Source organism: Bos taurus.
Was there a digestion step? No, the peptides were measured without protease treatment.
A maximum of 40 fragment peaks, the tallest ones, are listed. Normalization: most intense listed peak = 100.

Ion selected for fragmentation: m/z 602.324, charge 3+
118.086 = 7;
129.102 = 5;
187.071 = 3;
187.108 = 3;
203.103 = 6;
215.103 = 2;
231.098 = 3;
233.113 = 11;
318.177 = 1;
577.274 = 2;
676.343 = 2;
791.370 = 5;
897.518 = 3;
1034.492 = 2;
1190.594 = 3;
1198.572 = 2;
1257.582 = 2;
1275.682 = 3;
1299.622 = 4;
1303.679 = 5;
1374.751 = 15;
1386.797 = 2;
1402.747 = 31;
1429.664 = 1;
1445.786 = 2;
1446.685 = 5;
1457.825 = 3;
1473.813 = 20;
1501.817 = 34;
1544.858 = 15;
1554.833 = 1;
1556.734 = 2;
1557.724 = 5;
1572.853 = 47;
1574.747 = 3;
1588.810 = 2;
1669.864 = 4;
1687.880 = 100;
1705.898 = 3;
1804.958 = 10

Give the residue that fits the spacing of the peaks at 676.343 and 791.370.
The observed gap, 115.027, agrees with the residue mass of aspartate (D), 115.027.

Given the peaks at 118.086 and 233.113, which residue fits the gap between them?
The two peaks differ by 115.027; this matches aspartate (D), residue mass 115.027.

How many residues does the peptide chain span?
A total of 16 residues.

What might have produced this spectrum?
DGRFTVDKDRLVVADV
Probability correct: 99%

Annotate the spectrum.
y1 (118.086), int. AD (187.071), y2-18 (215.103), y2 (233.113), b5 (577.274), b6 (676.343), b7 (791.370), b9 (1034.492), b10 (1190.594), a11 (1275.682), b11 (1303.679), a12 (1374.751), b12 (1402.747), a13 (1473.813), b13 (1501.817), a14 (1544.858), b14-18 (1554.833), b14 (1572.853), b15-18 (1669.864), b15 (1687.880), precursor (1804.958)
Probable second peptide in the scan: TEQFTAMRDLYMKNG, charge 3, m/z 602.28; its peaks: b2 (231.098), y3 (318.177), y10 (1198.572), y11 (1299.622), y12 (1446.685), y13 (1574.747)